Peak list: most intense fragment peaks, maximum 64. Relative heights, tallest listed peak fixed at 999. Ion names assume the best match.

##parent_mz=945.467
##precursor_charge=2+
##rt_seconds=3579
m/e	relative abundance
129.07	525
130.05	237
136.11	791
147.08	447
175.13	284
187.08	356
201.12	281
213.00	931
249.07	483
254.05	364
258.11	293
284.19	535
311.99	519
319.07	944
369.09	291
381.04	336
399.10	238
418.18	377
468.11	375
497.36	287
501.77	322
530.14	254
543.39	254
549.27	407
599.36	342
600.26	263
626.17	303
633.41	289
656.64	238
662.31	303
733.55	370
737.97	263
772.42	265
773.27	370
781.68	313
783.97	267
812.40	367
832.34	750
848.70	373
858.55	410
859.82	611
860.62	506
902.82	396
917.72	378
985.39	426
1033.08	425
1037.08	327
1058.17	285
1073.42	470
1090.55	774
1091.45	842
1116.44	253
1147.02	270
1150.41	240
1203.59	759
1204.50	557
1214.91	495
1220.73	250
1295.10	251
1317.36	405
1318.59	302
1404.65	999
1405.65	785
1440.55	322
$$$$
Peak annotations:
y3 +TAK 319.07
y4 +V 418.18
y5 +M 549.27
y6 +L 662.31
y10 1090.55
y11 +I 1203.59
y13 +SN 1404.65
y16²⁺ +PDV 858.55
b2 +SS 175.13
y1-H2O 129.07
y2-NH3 201.12
b3-H2O 254.05
b4-H2O 369.09
b5-H2O 468.11
a8 772.42
y1 or a2 147.08
y11 iso1 1204.50
y13 iso1 1405.65
Best candidate: SSPDVSNINQDALMVTAK 99%
PTMs: none
Explained intensity: 34%
Bond coverage: 8 of 17
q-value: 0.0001
Protein: Chromatin accessibility complex protein 1 (chrac1.S, A0A1L8FU25)
Protein positions: 22-39
Species: Xenopus laevis
Order taken from the database: P3-V5, S6-N7, N9-A12, T16-K18

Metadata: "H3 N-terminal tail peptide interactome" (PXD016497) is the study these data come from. This one is from Xenopus laevis. Conditions of this sample: material: egg extract; extract: biotinylated H3.3 N-terminal tail peptide pull-down, streptavidin beads. Protease used: trypsin. How were the spectra acquired? On Orbitrap Fusion, using HCD. MS2 resolution: low (0.5 m/z tolerance).